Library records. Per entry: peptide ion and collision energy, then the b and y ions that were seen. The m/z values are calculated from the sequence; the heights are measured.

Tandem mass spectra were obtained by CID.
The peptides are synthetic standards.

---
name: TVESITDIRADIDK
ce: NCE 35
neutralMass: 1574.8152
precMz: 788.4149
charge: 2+
peak_mz: [262.140,330.166,375.224,415.740,417.198,473.254,490.251,508.275,523.777,530.282,543.793,561.288,580.320,623.836,631.330,688.357,715.362,717.389,737.891,746.357,830.473,859.441,945.500,1015.542,1046.548,1086.579,1159.632,1201.606,1246.664,1314.690,1375.706,1429.717]
i: [9,5,22,5,7,1,4,1,4,4,1,9,6,51,4,88,2,23,10,10,100,2,30,12,87,6,17,57,24,24,24,35]
ion: ["y2","b3","y3","y7^2+","b4","y8^2+","y4","b9^2+","y9^2+","b5","b10^2+","y5","y10^2+","y11^2+","b6","y12^2+","b13^2+","y6","y13^2+","b7","y7","b8","y8","b9","y9","b10","y10","b11","y11","b12","y12","b13"]

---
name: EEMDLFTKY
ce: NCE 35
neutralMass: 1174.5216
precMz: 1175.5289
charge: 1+
peak_mz: [390.133,411.224,505.160,558.292,618.244,671.376,765.312,786.403,866.360,917.444,994.455,1046.486]
i: [13,31,20,70,46,100,81,27,80,78,54,28]
ion: ["b3","y3","b4","y4","b5","y5","b6","y6","b7","y7","b8","y8"]

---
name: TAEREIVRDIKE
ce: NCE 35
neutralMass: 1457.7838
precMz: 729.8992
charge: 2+
peak_mz: [276.155,302.135,350.685,380.222,389.239,400.219,458.236,478.270,501.285,504.266,535.783,579.336,587.278,592.325,643.857,656.373,660.367,679.375,700.362,759.436,799.431,872.520,955.532,1001.563,1070.559,1157.664,1183.643,1286.706,1311.738]
i: [1,1,1,1,3,1,2,4,1,1,47,15,3,2,3,100,2,1,3,2,3,3,2,4,2,1,1,1,1]
ion: ["y2","b3","b6^2+","y6^2+","y3","b7^2+","b4","b8^2+","y8^2+","y4","b9^2+","y9^2+","b5","b10^2+","y10^2+","b11^2+","y5","y11^2+","b6","y6","b7","y7","b8","y8","b9","y9","b10","y10","b11"]

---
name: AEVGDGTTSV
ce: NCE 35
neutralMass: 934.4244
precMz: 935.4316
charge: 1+
peak_mz: [300.155,306.166,357.177,407.214,464.235,472.204,529.225,579.262,630.273,636.284,731.321,735.352,818.353,864.395]
i: [2,2,4,1,9,12,10,9,37,55,47,100,54,2]
ion: ["b3","y3","b4","y4","y5","b5","b6","y6","b7","y7","b8","y8","b9","y9"]

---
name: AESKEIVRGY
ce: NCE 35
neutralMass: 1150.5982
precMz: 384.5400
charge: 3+
peak_mz: [182.081,198.106,201.087,208.611,239.103,247.640,273.132,288.119,304.182,329.674,379.208,395.204,416.214,432.751,457.259,476.267,485.769,494.272,540.788,545.257,607.356,658.341,736.399,757.409]
i: [1,1,16,1,1,3,1,1,3,2,1,6,1,2,2,100,1,17,15,3,3,2,3,1]
ion: ["y1","y3^2+","b2","b4^2+","y2","y4^2+","b5^2+","b3","y5^2+","b6^2+","b7^2+","y3","b4","y7^2+","b8^2+","y8^2+","b9^2+","y4","y9^2+","b5","y5","b6","y6","b7"]

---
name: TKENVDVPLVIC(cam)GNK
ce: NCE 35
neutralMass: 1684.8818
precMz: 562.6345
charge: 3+
peak_mz: [230.150,237.121,239.608,261.156,296.150,318.177,344.169,345.684,359.193,393.703,402.226,442.230,450.752,473.235,478.208,498.772,500.286,548.306,572.304,591.292,604.848,607.334,664.356,684.863,687.331,690.360,713.374,728.877,770.395,786.399,792.924,803.444,883.452,900.497,996.536,999.566,1095.604,1114.593,1208.688]
i: [2,1,1,7,5,7,5,5,3,18,1,17,100,2,15,30,7,46,7,20,14,4,4,11,8,15,4,9,20,52,1,5,4,19,4,1,3,1,1]
ion: ["b2","b4^2+","y4^2+","y2","y5^2+","y3","b6^2+","y6^2+","b3","b7^2+","y7^2+","b8^2+","y8^2+","b4","y4","b9^2+","y9^2+","b10^2+","b5","y5","b11^2+","y11^2+","y12^2+","b12^2+","b6","y6","b13^2+","y13^2+","b14^2+","b7","y14^2+","y7","b8","y8","b9","y9","b10","y10","b11"]